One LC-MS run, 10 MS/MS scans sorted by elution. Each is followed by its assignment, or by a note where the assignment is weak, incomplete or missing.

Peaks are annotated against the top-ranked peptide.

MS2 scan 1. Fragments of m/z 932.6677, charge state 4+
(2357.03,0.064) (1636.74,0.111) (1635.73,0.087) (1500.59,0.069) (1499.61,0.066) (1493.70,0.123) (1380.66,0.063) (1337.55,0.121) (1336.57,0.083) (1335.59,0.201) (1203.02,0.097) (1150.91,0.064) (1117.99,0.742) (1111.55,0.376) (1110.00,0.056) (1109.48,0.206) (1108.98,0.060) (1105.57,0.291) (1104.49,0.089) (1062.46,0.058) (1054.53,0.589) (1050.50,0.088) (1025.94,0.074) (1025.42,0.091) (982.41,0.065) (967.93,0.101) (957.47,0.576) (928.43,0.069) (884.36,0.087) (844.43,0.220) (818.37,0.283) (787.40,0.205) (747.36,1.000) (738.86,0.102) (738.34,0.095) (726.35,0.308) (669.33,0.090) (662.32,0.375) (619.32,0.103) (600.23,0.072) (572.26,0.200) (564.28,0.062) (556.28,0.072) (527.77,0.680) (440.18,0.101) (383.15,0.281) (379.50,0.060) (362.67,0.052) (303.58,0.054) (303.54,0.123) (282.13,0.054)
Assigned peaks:
y6	619.32
y8	787.40
y9	844.43
y10	957.47
y11	1054.53
y11(2+)	527.77
y12	1111.55
y12(2+)	556.28
y14(2+)	662.32
y15	1380.66
y16	1493.70
y16(2+)	747.36
y23(2+)	1104.49
b7	669.33
b8	726.35
b12	1050.50
b15	1335.59
b18	1635.73
b18(2+)	818.37
b21(2+)	967.93
b22(2+)	1025.42
b24(2+)	1117.99
b26(2+)	1203.02
b29(2+)	1337.55
y16-H2O(2+)	738.34
b24-H2O(2+)	1108.98
b24-NH3(2+)	1109.48
precursor-NH3(4+)	928.43
int. P[Oxidation]GPD	383.15
int. P[Oxidation]GPDG	440.18
int. P[Oxidation]GEDGQ	600.23
b18 M+1	1636.74
Interpretation: VGDRGP[Oxidation]AGPP[Oxidation]GGP[Oxidation]GDKGDP[Oxidation]GEDGQP[Oxidation]GPDGPP[Oxidation]GPAGTTGQR - 0.35

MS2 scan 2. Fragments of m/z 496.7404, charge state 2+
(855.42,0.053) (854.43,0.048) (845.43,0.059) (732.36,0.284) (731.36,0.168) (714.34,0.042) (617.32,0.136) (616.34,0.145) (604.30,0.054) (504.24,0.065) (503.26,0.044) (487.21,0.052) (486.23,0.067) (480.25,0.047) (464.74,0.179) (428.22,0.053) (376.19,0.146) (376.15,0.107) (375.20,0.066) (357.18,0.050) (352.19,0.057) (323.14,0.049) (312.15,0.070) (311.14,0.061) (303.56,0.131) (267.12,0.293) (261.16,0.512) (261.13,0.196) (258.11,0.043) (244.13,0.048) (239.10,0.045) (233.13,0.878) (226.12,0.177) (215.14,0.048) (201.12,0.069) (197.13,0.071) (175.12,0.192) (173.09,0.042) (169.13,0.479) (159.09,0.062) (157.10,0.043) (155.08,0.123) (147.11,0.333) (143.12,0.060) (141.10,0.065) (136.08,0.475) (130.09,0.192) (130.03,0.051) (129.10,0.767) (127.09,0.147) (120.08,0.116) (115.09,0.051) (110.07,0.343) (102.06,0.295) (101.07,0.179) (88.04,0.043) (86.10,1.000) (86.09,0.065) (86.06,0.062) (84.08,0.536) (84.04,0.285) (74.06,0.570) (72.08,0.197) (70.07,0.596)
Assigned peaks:
y1	147.11
y2	261.16
y3	376.19
y4	504.24
y5	617.32
y6	732.36
y7	845.43
b2	261.13
b3	376.15
y1-H2O	129.10
y1-NH3	130.09
y2-NH3	244.13
y4-H2O	486.23
y4-NH3	487.21
y6-H2O	714.34
b2-CH4SO	197.13
b3-CH4SO	312.15
a2	233.13
precursor-CH4SO(2+)	464.74
int. DLQ	357.18
imm(Q-NH3)	84.04
imm(K-NH3)	84.08
imm(L/I)	86.10
imm(D)	88.04
imm(Q)	101.07
Interpretation: M[Oxidation]LDLQN[Deamidated]NK - 0.95
Theoretical neutral mass: 991.4644 Da
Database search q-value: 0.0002

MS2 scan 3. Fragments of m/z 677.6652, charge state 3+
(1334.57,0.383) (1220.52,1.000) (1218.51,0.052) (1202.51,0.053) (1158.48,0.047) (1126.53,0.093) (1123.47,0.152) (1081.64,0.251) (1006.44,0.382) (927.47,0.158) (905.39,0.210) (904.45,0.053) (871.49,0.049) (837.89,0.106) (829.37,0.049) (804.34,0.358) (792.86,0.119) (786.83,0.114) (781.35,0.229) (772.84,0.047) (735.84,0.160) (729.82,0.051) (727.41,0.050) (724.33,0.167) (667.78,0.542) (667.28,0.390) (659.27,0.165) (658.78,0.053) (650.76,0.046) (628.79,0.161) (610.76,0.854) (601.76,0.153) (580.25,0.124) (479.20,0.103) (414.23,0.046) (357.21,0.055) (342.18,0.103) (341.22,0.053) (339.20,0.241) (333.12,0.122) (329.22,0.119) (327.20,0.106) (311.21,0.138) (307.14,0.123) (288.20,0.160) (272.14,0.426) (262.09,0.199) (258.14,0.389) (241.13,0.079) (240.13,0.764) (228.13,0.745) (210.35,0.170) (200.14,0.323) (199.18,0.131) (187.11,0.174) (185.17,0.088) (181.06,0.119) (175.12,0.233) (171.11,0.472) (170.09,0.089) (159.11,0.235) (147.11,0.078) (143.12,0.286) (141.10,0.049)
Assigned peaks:
y1	175.12
y4	479.20
y5	580.25
y6	667.28
y7	804.34
y8	905.39
y9	1006.44
y11	1218.51
b2	171.11
b3	258.14
b4	357.21
b3-H2O	240.13
b4-H2O	339.20
a2	143.12
a4	329.22
int. VIN	327.20
int. INI	341.22
int. NIN	342.18
int. SVIN	414.23
Interpretation: VASVININPN[Deamidated]TTHSTGSC[Carbamidomethyl]R selected as M+2 - 0.85
Theoretical neutral mass: 2027.9695 Da

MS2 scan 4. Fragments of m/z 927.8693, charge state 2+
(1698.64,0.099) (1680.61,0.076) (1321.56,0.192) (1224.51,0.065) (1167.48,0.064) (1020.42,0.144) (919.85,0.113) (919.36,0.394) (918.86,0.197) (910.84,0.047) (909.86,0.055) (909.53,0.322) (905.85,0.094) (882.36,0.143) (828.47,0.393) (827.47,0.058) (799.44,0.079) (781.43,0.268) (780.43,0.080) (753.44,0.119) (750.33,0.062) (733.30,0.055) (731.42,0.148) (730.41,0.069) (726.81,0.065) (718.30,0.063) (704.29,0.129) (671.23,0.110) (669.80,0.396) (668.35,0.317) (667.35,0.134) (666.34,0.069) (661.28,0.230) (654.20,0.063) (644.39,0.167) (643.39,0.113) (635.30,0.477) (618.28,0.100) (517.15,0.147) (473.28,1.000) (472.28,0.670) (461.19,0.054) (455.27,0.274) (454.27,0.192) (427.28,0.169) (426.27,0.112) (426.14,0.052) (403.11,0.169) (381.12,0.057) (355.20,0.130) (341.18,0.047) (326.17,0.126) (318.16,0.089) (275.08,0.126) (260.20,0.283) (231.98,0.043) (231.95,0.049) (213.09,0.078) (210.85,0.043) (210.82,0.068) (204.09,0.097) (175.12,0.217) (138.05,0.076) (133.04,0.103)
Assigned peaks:
y1	175.12
y5	635.30
y6	750.33
y12(2+)	669.80
y13(2+)	726.81
b3	403.11
b4	517.15
b6	671.23
b15	1680.61
y5-NH3	618.28
y6-NH3	733.30
y9-NH3	1020.42
y10-NH3	1167.48
y11-NH3	1224.51
y12-NH3	1321.56
y12-NH3(2+)	661.28
y13-NH3(2+)	718.30
b6-NH3	654.20
precursor-H2O(2+)	918.86
precursor-NH3(2+)	919.36
int. C[Carbamidomethyl]GSR	461.19
imm(C(cam))	133.04
Interpretation: C[Pyro-carbamidomethyl]VC[Carbamidomethyl]NPGFTGEDC[Carbamidomethyl]GSRR - 0.40

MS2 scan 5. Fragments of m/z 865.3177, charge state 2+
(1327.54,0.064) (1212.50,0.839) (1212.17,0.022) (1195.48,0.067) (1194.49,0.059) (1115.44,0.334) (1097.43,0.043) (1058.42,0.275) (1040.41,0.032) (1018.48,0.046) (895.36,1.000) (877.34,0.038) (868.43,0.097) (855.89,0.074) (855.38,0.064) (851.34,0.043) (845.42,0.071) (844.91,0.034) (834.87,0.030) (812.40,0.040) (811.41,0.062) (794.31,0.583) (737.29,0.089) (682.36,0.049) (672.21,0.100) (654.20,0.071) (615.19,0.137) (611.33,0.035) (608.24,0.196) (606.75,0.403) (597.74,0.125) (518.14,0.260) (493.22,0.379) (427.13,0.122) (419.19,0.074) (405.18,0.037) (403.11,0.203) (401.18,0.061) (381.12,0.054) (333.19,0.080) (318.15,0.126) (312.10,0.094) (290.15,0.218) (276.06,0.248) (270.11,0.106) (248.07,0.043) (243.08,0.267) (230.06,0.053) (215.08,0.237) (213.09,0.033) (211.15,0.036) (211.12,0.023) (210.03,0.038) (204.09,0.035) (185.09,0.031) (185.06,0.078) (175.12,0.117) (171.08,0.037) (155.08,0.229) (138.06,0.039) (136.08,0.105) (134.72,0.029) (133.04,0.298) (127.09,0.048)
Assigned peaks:
y1	175.12
y3	333.19
y4	493.22
y5	608.24
y6	737.29
y7	794.31
y8	895.36
y9	1058.42
y10	1115.44
y11	1212.50
y11(2+)	606.75
b2	243.08
b3	403.11
b4	518.14
b5	615.19
b6	672.21
y8-H2O	877.34
y9-H2O	1040.41
y10-H2O	1097.43
y11-H2O	1194.49
y11-NH3	1195.48
y11-H2O(2+)	597.74
b6-H2O	654.20
a2	215.08
int. PG-CO	127.09
int. PG	155.08
int. DP-CO	185.09
int. DP	213.09
int. C[Carbamidomethyl]D-CO	248.07
int. DPG	270.11
int. C[Carbamidomethyl]D	276.06
int. PGY	318.15
int. PGYT	419.19
imm(C(cam))	133.04
imm(Y)	136.08
Interpretation: C[Pyro-carbamidomethyl]VC[Carbamidomethyl]DPGYTGEDC[Carbamidomethyl]GTR - 0.75

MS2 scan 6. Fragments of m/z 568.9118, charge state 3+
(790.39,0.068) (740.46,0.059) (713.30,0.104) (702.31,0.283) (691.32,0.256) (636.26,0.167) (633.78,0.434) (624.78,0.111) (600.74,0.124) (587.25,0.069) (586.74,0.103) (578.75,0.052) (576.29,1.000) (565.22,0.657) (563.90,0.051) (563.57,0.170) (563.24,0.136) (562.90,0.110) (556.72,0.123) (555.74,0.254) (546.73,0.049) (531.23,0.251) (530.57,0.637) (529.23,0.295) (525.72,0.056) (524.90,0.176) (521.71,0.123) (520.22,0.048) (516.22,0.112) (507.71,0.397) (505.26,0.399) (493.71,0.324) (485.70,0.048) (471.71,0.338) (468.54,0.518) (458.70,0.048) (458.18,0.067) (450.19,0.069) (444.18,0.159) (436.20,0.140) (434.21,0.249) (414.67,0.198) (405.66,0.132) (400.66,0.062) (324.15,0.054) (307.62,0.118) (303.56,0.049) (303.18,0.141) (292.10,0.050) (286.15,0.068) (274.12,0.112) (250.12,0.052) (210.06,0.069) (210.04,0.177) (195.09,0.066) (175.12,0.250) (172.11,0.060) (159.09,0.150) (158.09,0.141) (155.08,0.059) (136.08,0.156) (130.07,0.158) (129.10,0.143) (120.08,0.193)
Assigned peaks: none made
Interpretation: unknown

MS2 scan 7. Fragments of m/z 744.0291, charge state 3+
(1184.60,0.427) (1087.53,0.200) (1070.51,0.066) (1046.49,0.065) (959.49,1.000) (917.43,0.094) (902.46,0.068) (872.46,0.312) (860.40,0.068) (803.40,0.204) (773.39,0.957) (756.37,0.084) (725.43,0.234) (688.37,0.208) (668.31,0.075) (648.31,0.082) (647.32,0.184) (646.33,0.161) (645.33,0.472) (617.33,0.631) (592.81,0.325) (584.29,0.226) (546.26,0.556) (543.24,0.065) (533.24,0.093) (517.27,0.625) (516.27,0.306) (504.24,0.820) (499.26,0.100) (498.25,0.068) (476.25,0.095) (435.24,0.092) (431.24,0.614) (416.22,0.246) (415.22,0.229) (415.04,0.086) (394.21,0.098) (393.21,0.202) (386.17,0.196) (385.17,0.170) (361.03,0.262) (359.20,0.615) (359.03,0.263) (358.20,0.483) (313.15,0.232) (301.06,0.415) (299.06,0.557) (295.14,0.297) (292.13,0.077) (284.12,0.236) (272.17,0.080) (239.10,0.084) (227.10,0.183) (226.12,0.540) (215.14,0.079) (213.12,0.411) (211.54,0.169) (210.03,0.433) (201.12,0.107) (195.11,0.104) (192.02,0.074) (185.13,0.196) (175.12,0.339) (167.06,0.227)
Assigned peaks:
y1	175.12
y4	431.24
y5	546.26
y6	645.33
y7	773.39
y8	872.46
y9	959.49
y11	1184.60
y11(2+)	592.81
b2	213.12
b4	504.24
b5	617.33
b6	688.37
b7	803.40
b9	917.43
b10	1046.49
y7-NH3	756.37
y11-NH3(2+)	584.29
y12-H2O(2+)	648.31
b2-H2O	195.11
a2	185.13
a4	476.25
int. PQ	226.12
int. EP	227.10
int. GEP	284.12
int. YQ	292.13
int. PQS-H2O	295.14
int. PQS	313.15
Interpretation: [Delta:H(2)C(2)]-VSYQLADGGEPQSVQVDGQAR - 0.85
Theoretical neutral mass: 2229.0662 Da
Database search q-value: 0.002

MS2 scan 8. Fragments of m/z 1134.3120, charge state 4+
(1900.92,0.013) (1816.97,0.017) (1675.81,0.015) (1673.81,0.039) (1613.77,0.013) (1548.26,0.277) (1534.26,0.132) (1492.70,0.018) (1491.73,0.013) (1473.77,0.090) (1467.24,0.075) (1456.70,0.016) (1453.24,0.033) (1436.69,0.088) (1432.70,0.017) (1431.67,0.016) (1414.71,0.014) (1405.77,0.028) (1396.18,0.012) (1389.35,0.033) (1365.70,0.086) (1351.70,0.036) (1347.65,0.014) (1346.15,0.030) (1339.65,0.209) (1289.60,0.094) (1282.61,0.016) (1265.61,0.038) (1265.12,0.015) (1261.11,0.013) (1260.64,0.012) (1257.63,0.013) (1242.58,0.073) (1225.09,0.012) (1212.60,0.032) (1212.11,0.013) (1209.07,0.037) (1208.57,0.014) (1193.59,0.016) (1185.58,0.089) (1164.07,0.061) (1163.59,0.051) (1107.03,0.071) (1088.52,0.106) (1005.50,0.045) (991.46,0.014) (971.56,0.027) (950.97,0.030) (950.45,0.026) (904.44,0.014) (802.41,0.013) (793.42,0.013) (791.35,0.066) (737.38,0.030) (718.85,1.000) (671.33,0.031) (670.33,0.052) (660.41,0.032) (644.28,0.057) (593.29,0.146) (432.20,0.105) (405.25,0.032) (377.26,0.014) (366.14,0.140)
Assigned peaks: none made
Interpretation: no peptide assigned

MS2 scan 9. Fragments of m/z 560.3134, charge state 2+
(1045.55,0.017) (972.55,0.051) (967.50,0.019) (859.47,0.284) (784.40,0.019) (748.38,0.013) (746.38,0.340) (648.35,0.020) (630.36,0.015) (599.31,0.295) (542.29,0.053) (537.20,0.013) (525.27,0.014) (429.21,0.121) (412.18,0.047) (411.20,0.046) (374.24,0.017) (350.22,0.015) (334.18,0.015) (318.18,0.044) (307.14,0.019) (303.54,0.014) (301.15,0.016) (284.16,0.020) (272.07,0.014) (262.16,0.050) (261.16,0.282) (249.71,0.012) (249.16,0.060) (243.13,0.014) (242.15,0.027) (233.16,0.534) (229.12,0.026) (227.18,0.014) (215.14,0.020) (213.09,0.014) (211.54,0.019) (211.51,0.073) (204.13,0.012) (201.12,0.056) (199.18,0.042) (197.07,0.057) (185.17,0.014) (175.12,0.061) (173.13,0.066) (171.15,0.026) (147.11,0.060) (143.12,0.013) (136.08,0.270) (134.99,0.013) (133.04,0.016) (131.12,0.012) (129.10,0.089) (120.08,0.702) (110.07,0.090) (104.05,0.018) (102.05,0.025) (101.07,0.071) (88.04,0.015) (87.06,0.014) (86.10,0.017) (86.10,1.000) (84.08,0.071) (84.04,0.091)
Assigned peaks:
y1	147.11
y2	204.13
y3	318.18
y4	429.21
y5	542.29
y6	599.31
y7	746.38
y8	859.47
y9	972.55
b2	261.16
b3	374.24
y1-H2O	129.10
y3-NH3	301.15
y4-H2O	411.20
y4-NH3	412.18
y5-NH3	525.27
a2	233.16
int. LL-CO	199.18
int. LL	227.18
imm(K-NH3)	84.08
imm(L/I)	86.10
imm(N)	87.06
imm(F)	120.08
Interpretation: FLLFGLQ[Ammonia-loss]NGK - 0.65; or FLLFGLQN[Ammonia-loss]GK - 0.10

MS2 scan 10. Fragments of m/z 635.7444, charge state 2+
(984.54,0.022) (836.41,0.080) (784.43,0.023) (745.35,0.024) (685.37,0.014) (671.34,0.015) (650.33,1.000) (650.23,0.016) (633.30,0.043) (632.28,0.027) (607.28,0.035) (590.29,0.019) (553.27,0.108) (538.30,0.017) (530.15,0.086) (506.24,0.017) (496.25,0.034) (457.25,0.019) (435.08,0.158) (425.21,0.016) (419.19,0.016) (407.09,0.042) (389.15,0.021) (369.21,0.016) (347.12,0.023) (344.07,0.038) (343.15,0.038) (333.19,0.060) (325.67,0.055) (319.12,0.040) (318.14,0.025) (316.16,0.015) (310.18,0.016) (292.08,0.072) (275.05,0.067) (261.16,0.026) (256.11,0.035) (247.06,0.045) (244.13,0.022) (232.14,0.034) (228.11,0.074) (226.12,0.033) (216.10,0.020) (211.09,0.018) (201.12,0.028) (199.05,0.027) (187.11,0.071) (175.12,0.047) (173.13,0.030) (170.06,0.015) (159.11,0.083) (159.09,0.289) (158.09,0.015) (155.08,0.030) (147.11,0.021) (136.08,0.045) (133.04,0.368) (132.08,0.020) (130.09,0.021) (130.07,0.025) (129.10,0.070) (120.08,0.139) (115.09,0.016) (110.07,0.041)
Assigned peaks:
y1	175.12
y2	232.14
y3	333.19
y4	496.25
y5	553.27
y6	650.33
y6(2+)	325.67
y7	836.41
b2	275.05
b3	435.08
y1-NH3	158.09
y3-NH3	316.16
y6-NH3	633.30
a2	247.06
a3	407.09
int. PG	155.08
int. MC[Carbamidomethyl]	292.08
int. PGY	318.14
int. C[Carbamidomethyl]W-CO	319.12
int. C[Carbamidomethyl]W	347.12
int. PGYT	419.19
imm(C(cam))	133.04
imm(Y)	136.08
imm(W)	159.09
Interpretation: C[Pyro-carbamidomethyl]MC[Carbamidomethyl]WPGYTGR - 0.75

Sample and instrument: The specimen is from Homo sapiens. Experimental condition: material: aortic valve leaflet; extract: 4 M guanidine hydrochloride extract (core matrisome), deglycosylated. For digestion, trypsin was used. Setup: Q Exactive HF, HCD.